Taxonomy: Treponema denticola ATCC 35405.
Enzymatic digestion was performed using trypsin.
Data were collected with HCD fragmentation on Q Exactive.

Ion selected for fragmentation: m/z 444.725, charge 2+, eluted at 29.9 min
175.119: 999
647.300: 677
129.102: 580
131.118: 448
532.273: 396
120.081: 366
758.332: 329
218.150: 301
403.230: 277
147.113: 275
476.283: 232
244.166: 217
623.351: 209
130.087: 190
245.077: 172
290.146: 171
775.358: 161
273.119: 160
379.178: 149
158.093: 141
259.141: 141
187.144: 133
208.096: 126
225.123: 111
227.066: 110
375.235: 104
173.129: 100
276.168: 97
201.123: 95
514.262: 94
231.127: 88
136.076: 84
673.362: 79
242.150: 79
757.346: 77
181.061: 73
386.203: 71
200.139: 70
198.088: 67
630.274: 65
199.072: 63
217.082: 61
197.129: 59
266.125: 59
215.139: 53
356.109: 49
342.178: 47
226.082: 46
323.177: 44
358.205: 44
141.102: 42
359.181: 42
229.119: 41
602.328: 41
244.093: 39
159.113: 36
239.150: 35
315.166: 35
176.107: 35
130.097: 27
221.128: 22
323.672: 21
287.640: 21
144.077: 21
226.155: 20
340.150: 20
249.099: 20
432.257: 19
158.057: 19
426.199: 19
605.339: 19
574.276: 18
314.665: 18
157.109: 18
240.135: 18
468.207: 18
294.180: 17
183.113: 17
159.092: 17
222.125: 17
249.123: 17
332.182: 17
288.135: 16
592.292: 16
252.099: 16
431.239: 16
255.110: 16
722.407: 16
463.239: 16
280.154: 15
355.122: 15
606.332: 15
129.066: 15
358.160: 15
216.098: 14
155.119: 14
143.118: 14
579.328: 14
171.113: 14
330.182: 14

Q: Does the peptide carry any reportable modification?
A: No.

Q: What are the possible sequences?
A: LQDELDR (confidence 99%)

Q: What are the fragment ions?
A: 157.11 = y1-H2O, 158.09 = y1-NH3, 175.12 = y1, 201.12 = int. LD-CO, 216.10 = int. QD-CO, 217.08 = int. DE-CO, 225.12 = b2-NH3, 227.07 = int. DE-H2O, 229.12 = int. LD, 242.15 = b2, 244.09 = int. QD, 245.08 = int. DE, 273.12 = y2-NH3, 290.15 = y2, 340.15 = b3-NH3, 358.16 = int. DEL, 379.18 = y6-H2O 2+, 386.20 = y3-NH3, 403.23 = y3, 468.21 = b4-H2O, 514.26 = y4-H2O, 532.27 = y4, 630.27 = y5-NH3, 647.30 = y5, 757.35 = y6-H2O, 758.33 = y6-NH3, 775.36 = y6

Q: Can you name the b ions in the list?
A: b2.

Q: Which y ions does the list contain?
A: y1, y2, y3, y4, y5 and y6.